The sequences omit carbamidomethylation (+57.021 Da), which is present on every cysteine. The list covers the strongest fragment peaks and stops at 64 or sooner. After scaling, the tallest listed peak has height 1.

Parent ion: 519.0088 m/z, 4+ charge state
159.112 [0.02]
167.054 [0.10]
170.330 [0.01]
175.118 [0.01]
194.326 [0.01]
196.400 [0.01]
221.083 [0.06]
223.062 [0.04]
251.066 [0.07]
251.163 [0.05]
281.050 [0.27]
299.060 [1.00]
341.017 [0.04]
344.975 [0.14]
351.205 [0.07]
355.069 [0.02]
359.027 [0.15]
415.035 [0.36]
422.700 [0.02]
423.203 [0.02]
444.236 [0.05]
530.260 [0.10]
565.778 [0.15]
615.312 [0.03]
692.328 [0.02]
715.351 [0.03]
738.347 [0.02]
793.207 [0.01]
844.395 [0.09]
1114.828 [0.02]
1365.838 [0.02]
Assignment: CGRLLDEVAGDADAVAERR (0.90)
PTMs: only the fixed ones
Monoisotopic mass: 2072.0069 Da
Precursor mass error: -0.4 ppm
Explained intensity: 19%
Species: Mycolicibacterium smegmatis
Measured neutral mass: 2072.006 Da
Assignments:
159.112 [0.02] ?
167.054 [0.10] ?
170.330 [0.01] ?
175.118 [0.01] y1
194.326 [0.01] ?
196.400 [0.01] ?
221.083 [0.06] ?
223.062 [0.04] ?
251.066 [0.07] ?
251.163 [0.05] ?
281.050 [0.27] ?
299.060 [1.00] ?
341.017 [0.04] ?
344.975 [0.14] ?
351.205 [0.07] y6^2
355.069 [0.02] ?
359.027 [0.15] ?
415.035 [0.36] ?
422.700 [0.02] b7^2
423.203 [0.02] b7^2 M+1
444.236 [0.05] y8^2
530.260 [0.10] y10^2
565.778 [0.15] y11^2
615.312 [0.03] y12^2
692.328 [0.02] ?
715.351 [0.03] b6
738.347 [0.02] ?
793.207 [0.01] ?
844.395 [0.09] b7
1114.828 [0.02] ?
1365.838 [0.02] ?

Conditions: organism=Mycolicibacterium smegmatis. Sample details: material: cells; genotype: wild type (untagged); time: exponential phase (6 h); medium: Middlebrook 7H9 with 0.2% glycerol and 0.05% Tween 80; extract: anti-FLAG immunoprecipitation eluate. Enzymatic digestion was performed using trypsin. Instrument: Orbitrap Fusion Lumos (fragmentation by HCD).